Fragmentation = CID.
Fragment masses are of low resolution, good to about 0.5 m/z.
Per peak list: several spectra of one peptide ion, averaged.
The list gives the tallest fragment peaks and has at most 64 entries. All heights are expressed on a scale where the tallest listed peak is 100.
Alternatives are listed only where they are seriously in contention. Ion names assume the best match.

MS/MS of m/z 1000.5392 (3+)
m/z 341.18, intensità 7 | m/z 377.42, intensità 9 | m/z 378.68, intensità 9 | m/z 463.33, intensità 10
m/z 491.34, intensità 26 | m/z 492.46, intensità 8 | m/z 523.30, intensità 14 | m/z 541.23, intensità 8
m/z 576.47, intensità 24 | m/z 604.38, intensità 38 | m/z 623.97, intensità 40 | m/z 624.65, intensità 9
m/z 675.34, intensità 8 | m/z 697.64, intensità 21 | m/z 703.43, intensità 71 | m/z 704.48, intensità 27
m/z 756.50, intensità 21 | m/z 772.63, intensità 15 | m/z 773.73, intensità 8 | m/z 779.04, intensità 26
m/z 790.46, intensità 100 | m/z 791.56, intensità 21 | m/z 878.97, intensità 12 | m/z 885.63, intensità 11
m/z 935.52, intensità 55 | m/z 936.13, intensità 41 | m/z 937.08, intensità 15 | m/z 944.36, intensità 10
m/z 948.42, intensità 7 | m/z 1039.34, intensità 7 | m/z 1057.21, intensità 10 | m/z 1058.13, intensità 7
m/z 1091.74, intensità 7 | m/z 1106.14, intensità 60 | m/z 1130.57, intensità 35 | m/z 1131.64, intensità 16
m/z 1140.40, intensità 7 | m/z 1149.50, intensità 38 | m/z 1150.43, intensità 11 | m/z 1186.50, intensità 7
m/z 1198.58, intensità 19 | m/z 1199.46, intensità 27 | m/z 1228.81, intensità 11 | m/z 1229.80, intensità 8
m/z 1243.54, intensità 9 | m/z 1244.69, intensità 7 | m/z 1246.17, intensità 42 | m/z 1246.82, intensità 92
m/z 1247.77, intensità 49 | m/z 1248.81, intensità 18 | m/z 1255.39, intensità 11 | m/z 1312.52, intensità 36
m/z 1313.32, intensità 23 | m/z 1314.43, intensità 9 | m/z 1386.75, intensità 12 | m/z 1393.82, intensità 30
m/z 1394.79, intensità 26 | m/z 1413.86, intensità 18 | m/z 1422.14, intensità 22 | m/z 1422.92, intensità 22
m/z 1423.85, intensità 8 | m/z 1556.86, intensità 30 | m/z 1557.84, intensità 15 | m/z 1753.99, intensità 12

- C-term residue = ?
  R (arginine).

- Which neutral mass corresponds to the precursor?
  2998.596 Da, the result of (m/z minus 1.00728) times 3.

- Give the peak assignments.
  756.50 y4, 378.68 y4^2, 885.63 y5, 1246.82 y8, 1393.82 y9, 697.64 y9^2, 1556.86 y10, 779.04 y10^2, 878.97 y12^2, 935.52 y13^2, 1057.21 y16^2, 1198.58 y19^2, 1255.39 y20^2, 1312.52 y21^2, 491.34 b2, 604.38 b3, 703.43 b4, 790.46 b5, 1130.57 b9, 1753.99 b14, 1246.17 y20-18^2, 463.33 a2, 576.47 a3, 623.97 y8^2 or y13^3, 1149.50 y7 or y18^2, 492.46 b2 13C, 704.48 b4 13C, 791.56 b5 13C, 1247.77 y8 13C, 1394.79 y9 13C, 1557.84 y10 13C

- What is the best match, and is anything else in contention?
  [+229.1629]-FNIVSPGADLSIYFPYTESHK[+229.1629]R
Posterior probability: 99%

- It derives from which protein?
  Sucrose synthase 2 (SUS1, P49036), residues 524 to 545.

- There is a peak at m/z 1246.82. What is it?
  That's y8 at m/z 1246.82, in other words the last 8 residues (PYTESHKR), charge 1+.

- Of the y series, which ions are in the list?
  y4, y5, y8, y9, y10, y12, y13, y16, y19, y20 and y21.

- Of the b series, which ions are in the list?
  b2, b3, b4, b5, b9 and b14.